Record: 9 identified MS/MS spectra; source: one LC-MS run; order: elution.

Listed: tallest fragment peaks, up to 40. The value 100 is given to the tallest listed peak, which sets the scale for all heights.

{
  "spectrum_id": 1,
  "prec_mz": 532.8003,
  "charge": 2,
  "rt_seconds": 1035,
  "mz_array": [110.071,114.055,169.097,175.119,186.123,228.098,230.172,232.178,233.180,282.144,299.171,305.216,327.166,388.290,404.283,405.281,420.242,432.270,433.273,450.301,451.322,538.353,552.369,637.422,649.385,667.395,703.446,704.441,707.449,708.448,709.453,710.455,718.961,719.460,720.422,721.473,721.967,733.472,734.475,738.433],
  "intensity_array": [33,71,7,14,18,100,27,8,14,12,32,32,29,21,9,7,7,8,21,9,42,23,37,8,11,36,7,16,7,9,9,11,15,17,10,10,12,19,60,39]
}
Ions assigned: 228.098 [b2], 114.055 [b1], 451.322 [y1], 738.433 [y4], 552.369 [y2], 667.395 [y3], 305.216 [whole tag], 299.171 [a3], 327.166 [b3], 649.385 [y3-H2O], 720.422 [y4-H2O]
Best hit: [+42.0106]-ANVADTK[+304.2071], probability 0.99
PTMs: acetylation on the N-terminus and a TMTpro tag on K7

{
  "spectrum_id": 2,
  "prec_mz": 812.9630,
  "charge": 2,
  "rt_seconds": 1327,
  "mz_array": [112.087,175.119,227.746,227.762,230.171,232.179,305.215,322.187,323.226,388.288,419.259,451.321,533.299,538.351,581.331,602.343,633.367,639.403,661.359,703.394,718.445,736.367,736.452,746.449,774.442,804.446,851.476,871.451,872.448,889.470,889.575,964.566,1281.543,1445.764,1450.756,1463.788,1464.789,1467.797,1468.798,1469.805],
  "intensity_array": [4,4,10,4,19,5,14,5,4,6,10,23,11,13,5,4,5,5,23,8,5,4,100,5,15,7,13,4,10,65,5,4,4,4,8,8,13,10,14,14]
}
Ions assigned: 736.452 [y4], 889.470 [b5], 451.321 [y1], 661.359 [b3], 774.442 [b4], 305.215 [whole tag], 851.476 [y5], 538.351 [y2], 533.299 [b2], 872.448 [b5-NH3], 419.259 [b1], 804.446 [precursor-NH3^2], 746.449 [a4], 718.445 [y4-H2O], 639.403 [y3], 633.367 [a3], 964.566 [y6], 871.451 [b5-H2O]
Best hit: [+304.2071]-NNQLDPTSK[+304.2071], probability 0.99
PTMs: a TMTpro tag on the N-terminus and a TMTpro tag on K9

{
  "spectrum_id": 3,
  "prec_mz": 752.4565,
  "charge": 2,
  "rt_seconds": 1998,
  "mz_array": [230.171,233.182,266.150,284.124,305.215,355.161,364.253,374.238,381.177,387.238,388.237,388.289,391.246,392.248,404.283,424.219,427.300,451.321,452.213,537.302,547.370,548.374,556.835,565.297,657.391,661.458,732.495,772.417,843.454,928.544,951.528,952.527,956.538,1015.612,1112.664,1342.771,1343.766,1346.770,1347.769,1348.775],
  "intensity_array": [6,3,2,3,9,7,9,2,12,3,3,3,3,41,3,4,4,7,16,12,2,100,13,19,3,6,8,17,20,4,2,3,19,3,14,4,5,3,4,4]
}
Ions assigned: 548.374 [y2], 392.248 [b1], 843.454 [b6], 565.297 [int(PPADAI)], 956.538 [b7], 772.417 [b5], 452.213 [int(PPADA)], 1112.664 [y8], 556.835 [y8^2], 381.177 [int(PPAD)], 364.253 [a1], 305.215 [whole tag], 732.495 [y4], 451.321 [y1], 355.161 [int(PADA)], 661.458 [y3], 928.544 [a7], 1015.612 [y7], 284.124 [int(PAD)], 657.391 [b4], 266.150 [int(PPA)]
Best hit: [+304.2071]-SPPADAIPK[+304.2071], probability 0.99
PTMs: a TMTpro tag on the N-terminus and a TMTpro tag on K9

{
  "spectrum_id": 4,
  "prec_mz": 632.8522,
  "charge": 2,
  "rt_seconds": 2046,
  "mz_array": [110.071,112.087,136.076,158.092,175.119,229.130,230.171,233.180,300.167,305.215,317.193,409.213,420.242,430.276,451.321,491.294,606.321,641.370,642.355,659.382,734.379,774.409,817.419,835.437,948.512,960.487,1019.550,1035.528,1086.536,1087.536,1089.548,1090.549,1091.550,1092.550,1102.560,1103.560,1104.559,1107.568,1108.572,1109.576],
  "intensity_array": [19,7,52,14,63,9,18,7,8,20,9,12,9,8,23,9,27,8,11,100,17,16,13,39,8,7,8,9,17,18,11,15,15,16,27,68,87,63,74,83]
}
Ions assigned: 659.382 [y6], 175.119 [y1], 606.321 [b2], 305.215 [whole tag], 734.379 [b3], 774.409 [y7], 158.092 [y1-NH3], 817.419 [b4-H2O], 642.355 [y6-NH3], 229.130 [y2-NH3], 491.294 [b1], 317.193 [y3], 641.370 [y6-H2O], 300.167 [y3-NH3], 948.512 [b5], 430.276 [y4], 1019.550 [b6], 112.087 [R-NH3 immonium]
Best hit: [+304.2071]-WDQTLAAR, probability 0.99
PTMs: a TMTpro tag on the N-terminus

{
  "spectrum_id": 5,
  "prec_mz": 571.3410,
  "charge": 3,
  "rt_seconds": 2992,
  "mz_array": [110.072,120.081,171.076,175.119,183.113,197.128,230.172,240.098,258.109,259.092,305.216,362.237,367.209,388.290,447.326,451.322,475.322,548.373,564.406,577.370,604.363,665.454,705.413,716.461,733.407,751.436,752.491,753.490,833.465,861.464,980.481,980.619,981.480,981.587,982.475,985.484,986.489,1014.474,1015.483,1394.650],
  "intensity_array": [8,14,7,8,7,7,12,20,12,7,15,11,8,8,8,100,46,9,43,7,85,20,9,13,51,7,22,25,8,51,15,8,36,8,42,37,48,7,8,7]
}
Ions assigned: 451.322 [y1], 604.363 [b3], 861.464 [b5], 733.407 [b4], 475.322 [b2], 564.406 [y2], 752.491 [y4], 240.098 [int(EQ-H2O)], 665.454 [y3], 305.216 [whole tag], 258.109 [int(EQ)], 362.237 [b1], 705.413 [a4], 447.326 [a2], 259.092 [int(EE)]
Best hit: [+304.2071]-GLEEQVSTLK[+304.2071], probability 0.99
PTMs: a TMTpro tag on the N-terminus and a TMTpro tag on K10

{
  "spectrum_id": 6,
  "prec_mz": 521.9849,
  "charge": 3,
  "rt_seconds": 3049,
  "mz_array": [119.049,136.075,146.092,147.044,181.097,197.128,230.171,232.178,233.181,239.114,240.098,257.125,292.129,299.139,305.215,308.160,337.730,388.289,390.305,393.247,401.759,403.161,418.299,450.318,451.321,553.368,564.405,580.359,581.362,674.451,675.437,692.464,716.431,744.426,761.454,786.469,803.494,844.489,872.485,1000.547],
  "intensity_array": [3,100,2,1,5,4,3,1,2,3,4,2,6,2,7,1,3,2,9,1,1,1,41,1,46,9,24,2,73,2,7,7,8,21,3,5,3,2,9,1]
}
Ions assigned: 136.075 [Y immonium], 581.362 [b2], 451.321 [y1], 418.299 [b1], 564.405 [y2], 744.426 [b3], 553.368 [a2], 872.485 [b4], 390.305 [a1], 716.431 [a3], 675.437 [y3-NH3], 305.215 [whole tag], 692.464 [y3], 292.129 [int(YQ)], 803.494 [y4-NH3], 674.451 [y3-H2O], 844.489 [a4], 257.125 [int(QQ)], 1000.547 [b5]
Best hit: [+304.2071]-LYYQQLK[+304.2071], probability 0.99
PTMs: a TMTpro tag on the N-terminus and a TMTpro tag on K7

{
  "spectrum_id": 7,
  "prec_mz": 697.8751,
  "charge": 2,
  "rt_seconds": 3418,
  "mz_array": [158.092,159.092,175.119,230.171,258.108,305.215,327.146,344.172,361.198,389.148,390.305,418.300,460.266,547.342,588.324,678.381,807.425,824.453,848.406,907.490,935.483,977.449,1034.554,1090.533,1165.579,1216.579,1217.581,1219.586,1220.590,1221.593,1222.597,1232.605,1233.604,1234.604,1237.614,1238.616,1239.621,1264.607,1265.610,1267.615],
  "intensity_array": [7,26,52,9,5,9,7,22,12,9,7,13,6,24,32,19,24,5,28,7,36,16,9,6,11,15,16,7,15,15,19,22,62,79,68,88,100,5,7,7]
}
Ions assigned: 175.119 [y1], 935.483 [b5], 588.324 [y4], 848.406 [y6], 159.092 [W immonium], 547.342 [b2], 807.425 [b4], 344.172 [y2-NH3], 678.381 [b3], 977.449 [y7], 418.300 [b1], 361.198 [y2], 1034.554 [b6], 305.215 [whole tag], 389.148 [int(MEQ)], 158.092 [y1-NH3], 390.305 [a1], 907.490 [a5], 460.266 [y3]
Best hit: [+304.2071]-LEMEQVWR, probability 0.99
PTMs: a TMTpro tag on the N-terminus

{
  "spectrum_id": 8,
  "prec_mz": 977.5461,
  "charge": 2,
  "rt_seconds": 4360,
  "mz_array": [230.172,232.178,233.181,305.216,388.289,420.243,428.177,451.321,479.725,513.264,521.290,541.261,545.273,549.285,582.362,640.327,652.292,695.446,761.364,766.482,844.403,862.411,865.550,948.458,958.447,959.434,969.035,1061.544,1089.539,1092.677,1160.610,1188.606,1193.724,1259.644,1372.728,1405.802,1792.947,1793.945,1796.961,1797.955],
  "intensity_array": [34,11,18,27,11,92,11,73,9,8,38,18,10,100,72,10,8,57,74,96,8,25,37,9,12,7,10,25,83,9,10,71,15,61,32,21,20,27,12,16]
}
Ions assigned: 549.285 [b2], 766.482 [y4], 420.243 [b1], 1089.539 [b7], 761.364 [b4], 451.321 [y1], 582.362 [y2], 1188.606 [b8], 1259.644 [b9], 695.446 [y3], 521.290 [a2], 865.550 [y5], 1372.728 [b10], 305.216 [whole tag], 862.411 [b5], 1061.544 [a7], 1405.802 [y10], 541.261 [int(PDTNL)], 1193.724 [y8], 958.447 [b6-H2O], 428.177 [int(PDTN)], 640.327 [int(PDTNLV)], 969.035 [precursor-NH3^2], 1160.610 [a8], 1092.677 [y7], 844.403 [b5-H2O], 959.434 [b6-NH3]
Best hit: [+304.2071]-DEPDTNLVALMK[+304.2071], probability 0.99
PTMs: a TMTpro tag on the N-terminus and a TMTpro tag on K12

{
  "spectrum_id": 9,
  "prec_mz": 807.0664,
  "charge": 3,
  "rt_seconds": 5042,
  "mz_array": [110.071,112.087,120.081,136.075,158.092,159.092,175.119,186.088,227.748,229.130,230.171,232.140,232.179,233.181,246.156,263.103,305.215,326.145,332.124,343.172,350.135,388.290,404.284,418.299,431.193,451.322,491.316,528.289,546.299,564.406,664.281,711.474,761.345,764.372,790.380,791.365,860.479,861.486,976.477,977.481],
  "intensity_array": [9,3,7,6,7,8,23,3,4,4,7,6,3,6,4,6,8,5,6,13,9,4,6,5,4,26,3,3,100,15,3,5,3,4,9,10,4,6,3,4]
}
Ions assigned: 175.119 [y1], 305.215 [whole tag], 159.092 [W immonium], 158.092 [y1-NH3], 232.140 [y2], 404.284 [b1], 860.479 [b7], 491.316 [b2], 761.345 [y7], 112.087 [R-NH3 immonium]
Best hit: [+304.2071]-VSPTGGGPWDWTLVEEGDGR, probability 0.90
PTMs: a TMTpro tag on the N-terminus

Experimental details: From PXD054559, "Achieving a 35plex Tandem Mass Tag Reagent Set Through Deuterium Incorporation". Sampled organism(s): Homo sapiens. Conditions of this sample: material: cells. Digestion was done with trypsin. Precursor fragmentation: HCD.